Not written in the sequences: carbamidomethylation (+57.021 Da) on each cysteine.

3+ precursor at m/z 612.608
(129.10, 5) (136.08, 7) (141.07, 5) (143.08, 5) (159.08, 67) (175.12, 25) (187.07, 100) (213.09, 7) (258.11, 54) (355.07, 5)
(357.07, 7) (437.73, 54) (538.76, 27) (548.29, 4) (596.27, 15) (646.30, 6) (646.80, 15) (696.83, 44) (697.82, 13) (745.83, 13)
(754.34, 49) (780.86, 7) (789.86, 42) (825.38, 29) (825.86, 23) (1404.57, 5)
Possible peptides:
* DAAADTTNSDSRGNIGDR: high, 90%
Mods: none; Chemical formula: C69H114N26O33; Intensity explained: 82%; Bond coverage: 8 of 17; Organism: Myxococcus xanthus; Neutral mass: 1834.802 Da; Stretches of unproven order: D1-A2, T7-N8, S9-D10, S11-D17
Fragment ions:
143.08,internal-AA
159.08,a2
175.12,y1
187.07,b2
258.11,b3
437.73,y8²⁺
538.76,y10²⁺
646.30,y12²⁺
696.83,y13²⁺
745.83,y14-NH3²⁺
754.34,y14²⁺
780.86,y15-H2O²⁺
789.86,y15²⁺
825.38,y16²⁺

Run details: This one is from Myxococcus xanthus DK 1622. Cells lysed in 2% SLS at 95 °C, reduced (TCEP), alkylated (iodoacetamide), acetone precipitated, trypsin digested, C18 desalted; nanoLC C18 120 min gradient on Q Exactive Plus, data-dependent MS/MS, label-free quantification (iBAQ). Sample conditions: strain: DK1622 derivative. enzyme=trypsin.